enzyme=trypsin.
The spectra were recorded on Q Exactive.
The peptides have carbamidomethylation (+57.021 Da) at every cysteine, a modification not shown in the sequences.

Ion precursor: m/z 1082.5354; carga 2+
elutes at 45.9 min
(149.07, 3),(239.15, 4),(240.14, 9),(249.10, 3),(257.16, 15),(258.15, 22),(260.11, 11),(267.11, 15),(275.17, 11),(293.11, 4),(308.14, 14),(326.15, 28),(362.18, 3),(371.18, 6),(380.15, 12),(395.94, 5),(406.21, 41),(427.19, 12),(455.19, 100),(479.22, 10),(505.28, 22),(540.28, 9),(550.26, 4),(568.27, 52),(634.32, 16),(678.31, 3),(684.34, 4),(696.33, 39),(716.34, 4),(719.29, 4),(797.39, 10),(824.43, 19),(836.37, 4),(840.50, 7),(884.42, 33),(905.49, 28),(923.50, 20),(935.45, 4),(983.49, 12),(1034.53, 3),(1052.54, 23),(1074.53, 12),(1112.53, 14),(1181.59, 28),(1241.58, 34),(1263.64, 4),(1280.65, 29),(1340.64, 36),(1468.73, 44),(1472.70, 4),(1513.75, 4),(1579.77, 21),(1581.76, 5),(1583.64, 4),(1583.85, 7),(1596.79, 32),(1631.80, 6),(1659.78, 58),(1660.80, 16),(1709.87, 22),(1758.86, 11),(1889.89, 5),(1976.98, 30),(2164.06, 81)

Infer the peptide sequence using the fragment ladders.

The precursor at m/z 1082.5354, charge 2+, has a neutral mass of 2163.056 Da.

For the y series, read from the C-terminus and start from water plus a proton (19.018):
y2 275.17: +256.15 = a gap that fits K + Q (order open)
y3 406.21: +131.04 = M
y4 505.28: +99.07 = V
y5 634.32: +129.04 = E
y6 797.39: +163.07 = Y
y7 884.42: +87.03 = S
y8 983.49: +99.07 = V
y9 1112.53: +129.04 = E
y10 1241.58: +129.05 = E
y11 1340.64: +99.06 = V
y12 1468.73: +128.09 = K
y13 1596.79: +128.06 = Q
y14 1709.87: +113.08 = L/I
Gap from the last y ion to MH+: 454.19 = a gap that this step does not resolve

Here is the b series, read from the N-terminus and starting from a proton (1.007):
b ion 326.15: +325.14 = a gap that this step does not resolve
b ion 455.19: +129.04 = E
b ion 568.27: +113.08 = L/I
b ion 696.33: +128.06 = Q
b ion 824.43: +128.10 = K
b ion 923.50: +99.07 = V
b ion 1052.54: +129.04 = E
b ion 1181.59: +129.05 = E
b ion 1280.65: +99.06 = V
b ion 1659.78: +379.13 = a gap that this step does not resolve
b ion 1758.86: +99.08 = V
b ion 1889.89: +131.03 = M
Subtracting water and the last b ion from MH+: 256.16 = a gap that fits K + Q (order open)

From these steps alone: <gap 325.14>ELQKVEEVSYEVM<gap 256.15>. Mass does not tell L from I, so L stands for either.

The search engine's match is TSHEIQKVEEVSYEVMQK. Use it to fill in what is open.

TSH weighs 325.139, for the gap of 325.14.
QK weighs 256.154, for the gap of 256.15.
The peptide's calculated mass is 2163.052 Da.

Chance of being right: 0.99
Peak labels: internal-HE-H2O (249.10) | y2-H2O+ (257.16) | y2-NH3+ (258.15) | internal-MQ (260.11) | internal-HE (267.11) | y2+ (275.17) | internal-YE (293.11) | b3-H2O+ (308.14) | b3+ (326.15) | internal-SYE (380.15) | y3+ (406.21) | a4+ (427.19) | b4+ (455.19) | internal-EVSY (479.22) | y4+ (505.28) | a5+ (540.28) | b5-H2O+ (550.26) | b5+ (568.27) | y5+ (634.32) | b12++ (684.34) | b6+ (696.33) | y6+ (797.39) | b7+ (824.43) | y7+ (884.42) | b8-H2O+ (905.49) | b8+ (923.50) | y8+ (983.49) | b9-H2O+ (1034.53) | b9+ (1052.54) | y9+ (1112.53) | b10+ (1181.59) | y10+ (1241.58) | b11+ (1280.65) | y11+ (1340.64) | y12+ (1468.73) | y13-NH3+ (1579.77) | y13+ (1596.79) | a14+ (1631.80) | b14+ (1659.78) | y14+ (1709.87) | b15+ (1758.86) | b16+ (1889.89) | parent+ (2164.06)